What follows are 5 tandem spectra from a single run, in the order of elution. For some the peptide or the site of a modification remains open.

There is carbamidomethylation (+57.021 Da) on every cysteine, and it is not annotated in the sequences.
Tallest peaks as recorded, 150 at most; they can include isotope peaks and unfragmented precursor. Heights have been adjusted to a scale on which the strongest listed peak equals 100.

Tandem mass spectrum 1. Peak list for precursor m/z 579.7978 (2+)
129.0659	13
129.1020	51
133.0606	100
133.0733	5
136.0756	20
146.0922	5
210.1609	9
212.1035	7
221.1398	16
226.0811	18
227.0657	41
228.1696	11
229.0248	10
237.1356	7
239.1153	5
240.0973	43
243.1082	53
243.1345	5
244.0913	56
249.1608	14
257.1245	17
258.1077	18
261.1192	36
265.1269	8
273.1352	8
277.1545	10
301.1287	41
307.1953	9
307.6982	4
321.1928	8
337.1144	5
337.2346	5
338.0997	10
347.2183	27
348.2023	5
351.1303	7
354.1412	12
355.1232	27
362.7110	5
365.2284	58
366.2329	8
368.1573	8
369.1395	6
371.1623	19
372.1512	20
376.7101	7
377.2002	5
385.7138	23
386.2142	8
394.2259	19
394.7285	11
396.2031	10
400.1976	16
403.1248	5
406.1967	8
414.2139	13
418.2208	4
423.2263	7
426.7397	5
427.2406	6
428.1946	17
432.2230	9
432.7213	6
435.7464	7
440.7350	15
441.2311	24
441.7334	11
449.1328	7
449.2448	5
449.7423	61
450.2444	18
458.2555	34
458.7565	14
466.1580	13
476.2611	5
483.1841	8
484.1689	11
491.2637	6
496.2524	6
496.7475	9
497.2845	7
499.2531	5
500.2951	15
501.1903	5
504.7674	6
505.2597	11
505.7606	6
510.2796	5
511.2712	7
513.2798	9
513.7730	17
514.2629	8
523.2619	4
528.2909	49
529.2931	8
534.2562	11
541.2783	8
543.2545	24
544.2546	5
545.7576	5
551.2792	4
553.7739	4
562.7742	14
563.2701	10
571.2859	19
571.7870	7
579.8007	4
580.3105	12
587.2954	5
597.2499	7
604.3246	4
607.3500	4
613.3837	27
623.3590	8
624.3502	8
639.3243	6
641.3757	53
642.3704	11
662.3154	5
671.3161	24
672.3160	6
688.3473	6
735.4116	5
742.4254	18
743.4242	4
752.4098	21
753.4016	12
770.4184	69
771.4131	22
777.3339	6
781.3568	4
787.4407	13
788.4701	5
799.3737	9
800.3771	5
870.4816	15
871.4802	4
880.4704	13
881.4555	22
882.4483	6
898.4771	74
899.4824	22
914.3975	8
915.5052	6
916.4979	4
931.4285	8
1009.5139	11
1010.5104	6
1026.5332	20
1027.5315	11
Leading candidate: KVHYLEQQN (almost certain, 99%)
Precursor neutral mass: 1157.581 Da
What each peak is: 133.0606: y1+; 136.0756: Y immonium; 210.1609: b2-H2O+; 228.1696: b2+; 237.1356: internal VH; 240.0973: internal EQ-H2O; 243.1082: y2-H2O+; 243.1345: internal LE; 244.0913: y2-NH3+; 249.1608: internal YL-CO; 257.1245: internal QQ; 258.1077: internal EQ; 261.1192: y2+; 273.1352: internal HY-CO; 277.1545: internal YL; 301.1287: internal HY; 321.1928: b5++; 337.2346: a3+; 347.2183: b3-H2O+; 348.2023: b3-NH3+; 365.2284: b3+; 366.2329: b3+ 13C; 372.1512: y3-NH3+; 376.7101: b6-H2O++; 377.2002: b6-NH3++; 385.7138: b6++; 386.2142: b6++ 13C; 400.1976: internal VHY; 406.1967: internal YLE; 414.2139: internal HYL; 440.7350: b7-H2O++; 441.2311: b7-NH3++; 441.7334: b7-NH3++ 13C; 449.7423: b7++; 450.2444: b7++ 13C; 499.2531: internal LEQQ; 500.2951: a4+; 501.1903: y4-NH3+; 504.7674: b8-H2O++; 505.2597: b8-NH3++; 505.7606: b8-NH3++ 13C; 510.2796: b4-H2O+; 511.2712: b4-NH3+; 513.2798: internal VHYL; 513.7730: b8++; 528.2909: b4+; 529.2931: b4+ 13C; 534.2562: internal YLEQ; 543.2545: internal HYLE; 544.2546: internal HYLE 13C; 571.2859: precursor-NH3++; 571.7870: precursor-NH3++ 13C; 579.8007: precursor++; 613.3837: a5+; 623.3590: b5-H2O+; 624.3502: b5-NH3+; 641.3757: b5+; 742.4254: a6+; 743.4242: a6+ 13C; 752.4098: b6-H2O+; 753.4016: b6-NH3+; 770.4184: b6+; 777.3339: y6-NH3+; 870.4816: a7+; 871.4802: a7+ 13C; 880.4704: b7-H2O+; 881.4555: b7-NH3+; 898.4771: b7+; 899.4824: b7+ 13C; 914.3975: y7-NH3+; 931.4285: y7+; 1009.5139: b8-NH3+; 1010.5104: b8-NH3+ 13C; 1026.5332: b8+; 1027.5315: b8+ 13C

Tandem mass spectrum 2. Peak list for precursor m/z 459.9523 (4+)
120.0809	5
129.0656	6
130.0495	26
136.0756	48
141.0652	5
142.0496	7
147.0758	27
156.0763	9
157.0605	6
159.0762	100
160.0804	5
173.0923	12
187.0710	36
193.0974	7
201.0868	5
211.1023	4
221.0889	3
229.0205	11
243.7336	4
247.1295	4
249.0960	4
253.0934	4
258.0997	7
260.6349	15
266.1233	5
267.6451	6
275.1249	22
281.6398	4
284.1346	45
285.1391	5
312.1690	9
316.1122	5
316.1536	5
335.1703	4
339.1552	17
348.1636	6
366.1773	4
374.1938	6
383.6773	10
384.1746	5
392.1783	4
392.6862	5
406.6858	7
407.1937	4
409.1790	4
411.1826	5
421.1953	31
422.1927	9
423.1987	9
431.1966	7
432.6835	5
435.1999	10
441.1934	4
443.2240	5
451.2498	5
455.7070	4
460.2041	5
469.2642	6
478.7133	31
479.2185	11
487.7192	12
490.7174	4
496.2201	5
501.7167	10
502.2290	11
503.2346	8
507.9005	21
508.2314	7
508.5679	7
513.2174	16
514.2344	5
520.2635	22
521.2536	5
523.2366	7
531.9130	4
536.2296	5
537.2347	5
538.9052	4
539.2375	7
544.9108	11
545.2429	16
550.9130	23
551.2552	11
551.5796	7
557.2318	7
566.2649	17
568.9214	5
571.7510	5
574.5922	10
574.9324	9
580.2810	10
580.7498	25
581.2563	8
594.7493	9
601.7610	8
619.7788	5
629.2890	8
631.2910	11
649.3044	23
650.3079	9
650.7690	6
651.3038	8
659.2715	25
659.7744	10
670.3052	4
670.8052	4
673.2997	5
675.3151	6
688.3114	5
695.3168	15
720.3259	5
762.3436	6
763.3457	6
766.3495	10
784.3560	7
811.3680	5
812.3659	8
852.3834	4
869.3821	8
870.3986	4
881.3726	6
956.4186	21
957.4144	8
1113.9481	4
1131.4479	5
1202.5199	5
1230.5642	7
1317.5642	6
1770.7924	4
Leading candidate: KSWEDNQQGDEALDTT (about even, 60%)
Precursor neutral mass: 1835.780 Da
What each peak is: 193.0974: b3-NH3++; 514.2344: b4-NH3+; 520.2635: y5+; 594.7493: b10++; 631.2910: y6-H2O+; 649.3044: y6+; 650.3079: y6+ 13C; 650.7690: b11-NH3++; 659.2715: b11++; 659.7744: b11++ 13C

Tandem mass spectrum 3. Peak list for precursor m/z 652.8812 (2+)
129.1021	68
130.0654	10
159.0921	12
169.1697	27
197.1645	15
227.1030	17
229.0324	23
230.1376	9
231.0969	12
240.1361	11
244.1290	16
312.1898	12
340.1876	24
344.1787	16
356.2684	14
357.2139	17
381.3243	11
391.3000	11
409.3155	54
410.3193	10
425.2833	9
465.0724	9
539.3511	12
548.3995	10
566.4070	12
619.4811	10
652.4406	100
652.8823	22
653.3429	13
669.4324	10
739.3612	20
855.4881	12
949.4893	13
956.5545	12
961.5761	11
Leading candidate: KKVPLPGPGSPEV (highly likely, 90%)
Precursor neutral mass: 1303.748 Da
What each peak is: 344.1787: y3+; 356.2684: b3+; 548.3995: b5-H2O+; 566.4070: b5+; 652.8823: precursor++; 739.3612: y8+; 949.4893: y10+; 961.5761: b10+

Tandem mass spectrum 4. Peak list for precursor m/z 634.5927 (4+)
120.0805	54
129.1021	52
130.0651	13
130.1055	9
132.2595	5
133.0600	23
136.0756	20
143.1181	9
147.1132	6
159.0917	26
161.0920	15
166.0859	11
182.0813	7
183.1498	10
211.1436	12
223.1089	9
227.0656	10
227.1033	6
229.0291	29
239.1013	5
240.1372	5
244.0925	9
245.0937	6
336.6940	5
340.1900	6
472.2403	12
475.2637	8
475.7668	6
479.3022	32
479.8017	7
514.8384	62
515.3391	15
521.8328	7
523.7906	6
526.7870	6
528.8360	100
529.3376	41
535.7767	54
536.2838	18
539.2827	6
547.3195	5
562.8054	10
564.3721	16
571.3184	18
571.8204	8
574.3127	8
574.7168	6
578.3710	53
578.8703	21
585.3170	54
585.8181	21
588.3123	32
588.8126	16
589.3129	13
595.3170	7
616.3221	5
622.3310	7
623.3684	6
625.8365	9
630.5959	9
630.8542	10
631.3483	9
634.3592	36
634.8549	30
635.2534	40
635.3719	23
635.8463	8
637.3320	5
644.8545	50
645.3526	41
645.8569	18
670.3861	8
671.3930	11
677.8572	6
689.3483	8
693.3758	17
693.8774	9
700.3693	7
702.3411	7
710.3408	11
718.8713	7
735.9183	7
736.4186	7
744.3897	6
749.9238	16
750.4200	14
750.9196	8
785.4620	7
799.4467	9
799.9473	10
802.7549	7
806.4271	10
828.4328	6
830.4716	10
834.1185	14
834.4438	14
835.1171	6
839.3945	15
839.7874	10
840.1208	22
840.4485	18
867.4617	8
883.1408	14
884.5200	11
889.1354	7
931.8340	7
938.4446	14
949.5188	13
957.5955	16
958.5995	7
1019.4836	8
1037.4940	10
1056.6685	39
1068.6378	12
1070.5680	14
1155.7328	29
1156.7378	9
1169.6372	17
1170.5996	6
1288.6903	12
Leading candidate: KGHRIEEVPELPLVVEDKVEGY (almost certain, 99%)
Precursor neutral mass: 2534.342 Da
What each peak is: 136.0756: Y immonium; 182.0813: y1+; 239.1013: y2+; 475.2637: b8++; 475.7668: b8++ 13C; 523.7906: b9++; 588.3123: b10++; 588.8126: b10++ 13C; 589.3129: b10++ 13C2; 595.3170: y5+; 644.8545: b11++; 645.3526: b11++ 13C; 645.8569: b11++ 13C2; 693.3758: b12++; 693.8774: b12++ 13C; 710.3408: y6+; 749.9238: b13++; 750.4200: b13++ 13C; 750.9196: b13++ 13C2; 799.4467: b14++; 799.9473: b14++ 13C; 938.4446: y8+; 949.5188: b8+; 1288.6903: b11+

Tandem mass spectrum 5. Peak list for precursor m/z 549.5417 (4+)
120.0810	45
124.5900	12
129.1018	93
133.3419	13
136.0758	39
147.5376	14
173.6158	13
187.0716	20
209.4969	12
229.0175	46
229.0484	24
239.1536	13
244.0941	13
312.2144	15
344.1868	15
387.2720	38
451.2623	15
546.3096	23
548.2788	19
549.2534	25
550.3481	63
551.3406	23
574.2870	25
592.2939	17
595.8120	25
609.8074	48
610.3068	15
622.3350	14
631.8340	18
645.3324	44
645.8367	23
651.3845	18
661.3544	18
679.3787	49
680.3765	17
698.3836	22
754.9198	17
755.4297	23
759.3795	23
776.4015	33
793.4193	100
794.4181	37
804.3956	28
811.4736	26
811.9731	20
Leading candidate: KQSGFGKDLGEAALNEYLRV (highly likely, 90%)
Precursor neutral mass: 2194.138 Da
What each peak is: 120.0810: b2-H2O++; 136.0758: Y immonium; 187.0716: internal GE; 239.1536: b2-H2O+; 244.0941: internal NE; 344.1868: b3+; 387.2720: y3+; 574.2870: b11++; 609.8074: b12++; 610.3068: b12++ 13C; 645.3324: b13++; 645.8367: b13++ 13C; 661.3544: y5-H2O+; 679.3787: y5+; 680.3765: y5+ 13C; 776.4015: y6-NH3+; 793.4193: y6+; 794.4181: y6+ 13C

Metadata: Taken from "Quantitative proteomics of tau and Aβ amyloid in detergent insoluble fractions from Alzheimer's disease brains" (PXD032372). The material is from Homo sapiens. Experimental condition: material: frontal cortex; clinical group: Alzheimer's disease. Peptides were generated by digestion with Lys-N. Fragment spectra were generated by HCD and measured on Orbitrap Eclipse.